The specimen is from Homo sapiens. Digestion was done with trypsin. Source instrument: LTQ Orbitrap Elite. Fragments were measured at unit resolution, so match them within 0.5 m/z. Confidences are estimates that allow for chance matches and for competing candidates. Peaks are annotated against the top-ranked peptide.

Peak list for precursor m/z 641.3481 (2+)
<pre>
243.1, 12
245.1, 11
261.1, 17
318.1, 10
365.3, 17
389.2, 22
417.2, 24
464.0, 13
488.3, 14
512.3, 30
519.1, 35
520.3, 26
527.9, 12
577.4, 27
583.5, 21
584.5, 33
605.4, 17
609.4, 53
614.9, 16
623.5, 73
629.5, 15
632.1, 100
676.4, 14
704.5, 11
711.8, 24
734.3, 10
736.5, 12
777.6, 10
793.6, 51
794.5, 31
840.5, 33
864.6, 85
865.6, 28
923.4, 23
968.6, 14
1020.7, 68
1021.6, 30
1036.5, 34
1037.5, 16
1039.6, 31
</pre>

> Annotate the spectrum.
365.3 is y3 +LAR(+6); 512.3 is y4 +F; 583.5 is y5 +A; 840.5 is y7 +EQ; 968.6 is y8 +Q; 1039.6 is y9 +A; 243.1 is b2 +LE; 632.1 is precursor-H2O++

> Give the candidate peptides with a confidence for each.
LEAQEQAFLAR(+6)
Posterior probability: 0.99

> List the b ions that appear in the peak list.
b2.

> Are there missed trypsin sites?
No.